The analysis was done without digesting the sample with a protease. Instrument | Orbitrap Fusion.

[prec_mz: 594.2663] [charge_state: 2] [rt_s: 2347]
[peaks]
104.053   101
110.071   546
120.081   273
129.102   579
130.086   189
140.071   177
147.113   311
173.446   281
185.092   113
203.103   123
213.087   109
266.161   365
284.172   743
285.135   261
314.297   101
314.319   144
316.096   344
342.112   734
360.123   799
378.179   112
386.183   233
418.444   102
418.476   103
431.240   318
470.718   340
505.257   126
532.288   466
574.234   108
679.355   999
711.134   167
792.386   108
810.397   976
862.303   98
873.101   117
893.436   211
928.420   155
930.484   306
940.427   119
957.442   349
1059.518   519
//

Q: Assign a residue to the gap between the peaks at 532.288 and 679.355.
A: The interval measures 147.067 and matches phenylalanine (F), residue mass 147.068.

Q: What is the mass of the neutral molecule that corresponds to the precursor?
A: In daltons, 1186.518, from (m/z − 1.00728) × 2.

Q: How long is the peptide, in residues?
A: Length: 9 residues.

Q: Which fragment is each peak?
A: 147.113 y1, 284.172 y2, 431.240 y3, 532.288 y4, 679.355 y5, 810.397 y6, 129.102 y1-18, 130.086 y1-17, 266.161 y2-18, 792.386 y6-18, 893.436 y7-64, 213.087 b2-18, 360.123 b3-18, 203.103 a2, 285.135 int FH, 386.183 int TFH, 104.053 immonium M, 110.071 immonium H, 120.081 immonium F

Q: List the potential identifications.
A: ETM(ox)MFTFHK (confidence 99%)

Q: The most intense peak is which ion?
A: Assignment for m/z 679.355: y5, i.e. the last 5 residues (FTFHK), charge 1+.